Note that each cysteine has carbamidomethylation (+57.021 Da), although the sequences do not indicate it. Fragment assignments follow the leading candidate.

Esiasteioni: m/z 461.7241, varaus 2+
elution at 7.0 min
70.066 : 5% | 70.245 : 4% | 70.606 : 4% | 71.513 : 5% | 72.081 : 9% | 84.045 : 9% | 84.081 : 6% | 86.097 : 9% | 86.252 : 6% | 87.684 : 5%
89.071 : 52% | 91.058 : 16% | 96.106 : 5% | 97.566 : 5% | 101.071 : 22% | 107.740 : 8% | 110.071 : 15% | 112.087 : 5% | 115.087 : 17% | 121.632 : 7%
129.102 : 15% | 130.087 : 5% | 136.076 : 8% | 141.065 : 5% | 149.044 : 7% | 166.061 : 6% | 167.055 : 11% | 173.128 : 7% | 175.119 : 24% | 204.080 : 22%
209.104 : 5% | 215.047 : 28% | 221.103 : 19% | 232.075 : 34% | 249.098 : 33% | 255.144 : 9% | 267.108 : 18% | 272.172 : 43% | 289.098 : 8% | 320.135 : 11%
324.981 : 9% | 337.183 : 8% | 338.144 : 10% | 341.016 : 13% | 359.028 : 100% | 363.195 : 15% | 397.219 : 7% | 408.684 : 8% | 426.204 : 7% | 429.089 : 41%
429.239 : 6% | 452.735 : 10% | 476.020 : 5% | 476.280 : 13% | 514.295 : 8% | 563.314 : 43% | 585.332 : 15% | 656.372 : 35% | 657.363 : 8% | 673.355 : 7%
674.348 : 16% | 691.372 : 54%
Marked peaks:
y1 +R 175.119
y3 +TS 363.195
y4 +L 476.280
y5 +S 563.314
y6 +Q 691.372
y7(2+) +C 426.204
b2 +AC 232.075
y6-18 673.355
y6-17 674.348
y6-18(2+) 337.183
a2 204.080
Q-17 immonium 84.045
L/I immonium 86.097
Q immonium 101.071
R-17 immonium 112.087
Best match: ACQSLTSR
How sure: high
Backbone bonds with an ion: 6 of 7
Protein match: Plectin/eS10 N-terminal domain-containing protein (ASPBRDRAFT_205502, A0A1L9UNZ4)
Location: 64-71
Protein's organism: Aspergillus brasiliensis
Measured neutral mass: 921.434 Da
Probable co-eluting peptide: EHAALEPR [z=2] - b2 267.108, y2 272.172, b3 338.144, y4 514.295, y5 585.332, y6 656.372

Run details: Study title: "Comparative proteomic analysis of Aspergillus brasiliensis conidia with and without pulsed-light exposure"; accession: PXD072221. Sample source (organism): Aspergillus brasiliensis CBS 101740. Proteins were proteolysed with trypsin. Acquisition instrument: Q Exactive HF.